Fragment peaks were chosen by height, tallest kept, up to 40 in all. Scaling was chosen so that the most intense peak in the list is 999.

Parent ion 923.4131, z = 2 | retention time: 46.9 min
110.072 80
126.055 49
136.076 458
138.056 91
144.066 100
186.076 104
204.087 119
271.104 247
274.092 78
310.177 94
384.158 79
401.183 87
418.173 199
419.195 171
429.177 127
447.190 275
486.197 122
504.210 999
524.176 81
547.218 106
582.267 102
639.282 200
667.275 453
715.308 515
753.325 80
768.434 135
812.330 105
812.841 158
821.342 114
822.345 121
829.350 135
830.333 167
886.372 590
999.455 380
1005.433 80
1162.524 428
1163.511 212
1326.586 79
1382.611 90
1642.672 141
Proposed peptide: QATYGYYLGNPAEFHD, secure, 99%
Modified residues: none
From protein: Reticulocalbin-1 (RCN1, Q15293)
Residues: 142-157
Neutral mass: 1844.812 Da
Stretches of unproven order: Q1-Y4, G5-Y6, P11-A12, H15-D16
Fragment matches: 110.072 = Imm-H, 136.076 = Imm-Y, 271.104 = y2, 384.158 = int. YGY, 418.173 = y3, 447.190 = b4-NH3, 504.210 = b5-NH3, 547.218 = y4, 582.267 = int. PAEFH, 667.275 = b6-NH3, 715.308 = y6, 812.330 = y7-NH3, 829.350 = y7, 830.333 = b7-NH3, 886.372 = y8, 999.455 = y9, 1162.524 = y10, 1382.611 = y12

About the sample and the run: Sample: Homo sapiens. Fragmented by HCD.